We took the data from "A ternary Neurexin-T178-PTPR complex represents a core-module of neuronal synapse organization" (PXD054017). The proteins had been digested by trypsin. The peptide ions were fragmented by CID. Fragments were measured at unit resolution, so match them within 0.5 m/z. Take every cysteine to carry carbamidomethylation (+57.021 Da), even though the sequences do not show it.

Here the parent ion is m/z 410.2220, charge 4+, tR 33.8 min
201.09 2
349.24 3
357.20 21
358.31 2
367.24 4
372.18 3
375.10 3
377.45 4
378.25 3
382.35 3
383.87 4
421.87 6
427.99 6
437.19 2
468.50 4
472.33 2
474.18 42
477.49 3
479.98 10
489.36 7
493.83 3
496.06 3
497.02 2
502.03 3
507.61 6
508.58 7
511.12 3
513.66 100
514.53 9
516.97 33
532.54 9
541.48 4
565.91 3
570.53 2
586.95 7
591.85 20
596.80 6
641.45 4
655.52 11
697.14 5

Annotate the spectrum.
357.20  y3
472.33  y4
586.95  y10²⁺
655.52  y11²⁺
479.98  y12³⁺
201.09  b2
641.45  b11²⁺
474.18  y12-H2O³⁺
513.66  y9²⁺ or y13³⁺
358.31  y3 iso1

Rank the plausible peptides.
VTQHFAKEPQDPLK
Assignment confidence: very high, 99%

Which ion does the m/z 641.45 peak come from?
The ion b11²⁺ gives the peak at m/z 641.45; it corresponds to the first 11 residues (VTQHFAKEPQD), charge 2+.

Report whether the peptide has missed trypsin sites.
1 missed, following K7.

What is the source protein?
Protein bassoon (Bsn, O88737, Mus musculus), residues 1353 to 1366.